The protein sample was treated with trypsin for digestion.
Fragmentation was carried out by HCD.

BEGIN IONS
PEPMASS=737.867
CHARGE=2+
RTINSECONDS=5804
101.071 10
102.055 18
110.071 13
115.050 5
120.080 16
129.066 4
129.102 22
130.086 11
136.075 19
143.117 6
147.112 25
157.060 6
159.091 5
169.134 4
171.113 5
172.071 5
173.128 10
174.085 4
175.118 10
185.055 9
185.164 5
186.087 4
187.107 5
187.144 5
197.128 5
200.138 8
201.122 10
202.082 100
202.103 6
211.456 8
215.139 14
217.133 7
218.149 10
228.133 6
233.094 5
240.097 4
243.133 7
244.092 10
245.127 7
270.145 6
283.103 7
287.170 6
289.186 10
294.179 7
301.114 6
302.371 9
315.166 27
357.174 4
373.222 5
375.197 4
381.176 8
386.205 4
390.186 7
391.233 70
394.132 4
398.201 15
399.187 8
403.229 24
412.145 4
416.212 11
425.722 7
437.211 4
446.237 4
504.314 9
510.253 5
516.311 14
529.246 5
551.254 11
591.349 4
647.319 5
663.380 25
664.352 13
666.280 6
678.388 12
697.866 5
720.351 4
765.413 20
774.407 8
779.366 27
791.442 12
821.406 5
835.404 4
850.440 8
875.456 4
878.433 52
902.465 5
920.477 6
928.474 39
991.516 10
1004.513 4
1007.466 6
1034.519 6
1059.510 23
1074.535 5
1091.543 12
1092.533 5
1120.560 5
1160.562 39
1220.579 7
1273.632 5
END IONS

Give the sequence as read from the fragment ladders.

Precursor m/z 737.867, charge 2+, neutral mass 1473.719 Da.

y fragments, read from the C-terminus, starting with one water and one proton (19.018):
y1 147.112: +128.094 = K
y2 294.179: +147.067 = F
y3 391.233: +97.054 = P
y4 504.314: +113.081 = L/I
y5 591.349: +87.035 = S
y6 678.388: +87.039 = S
y7 765.413: +87.025 = S
y8 928.474: +163.061 = Y
y9 1059.510: +131.036 = M
y10 1160.562: +101.052 = T
y11 1273.632: +113.070 = L/I
From the final y ion to the whole peptide (MH+): 201.09 = a gap that may be N + S (this step gives no order)

b ladder, starting at 1.007 for a proton, read from the N-terminus:
b2 202.082: +201.075 = a gap that may be N + S (this step gives no order)
b3 315.166: +113.084 = L/I
b4 416.212: +101.046 = T

The steps fix <gap 201.075>LTMYSSSLPFK, where a mass stands for residues that they leave open. L is written for L/I.

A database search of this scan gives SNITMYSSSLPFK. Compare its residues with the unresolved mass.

201.075 = SN (calculated 201.075)
Its calculated mass is 1473.717 Da, and the precursor gives 1473.719.

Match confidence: high, 99%
Interpreted peaks: 120.080 (immonium F), 129.102 (y1-H2O), 130.086 (y1-NH3), 136.075 (immonium Y), 147.112 (y1), 173.128 (SL-CO internal), 174.085 (a2), 185.055 (b2-NH3), 187.144 (IT-CO internal), 197.128 (IT-H2O internal), 200.138 (NI-CO internal), 201.122 (SL internal), 202.082 (b2), 215.139 (IT internal), 217.133 (PF-CO internal), 228.133 (NI internal), 233.094 (TM internal), 245.127 (PF internal), 287.170 (a3), 294.179 (y2), 315.166 (b3), 373.222 (y3-H2O), 391.233 (y3), 398.201 (b4-H2O), 399.187 (b4-NH3), 416.212 (b4), 504.314 (y4), 529.246 (b5-H2O), 591.349 (y5), 678.388 (y6), 765.413 (y7), 928.474 (y8), 1059.510 (y9), 1160.562 (y10), 1273.632 (y11)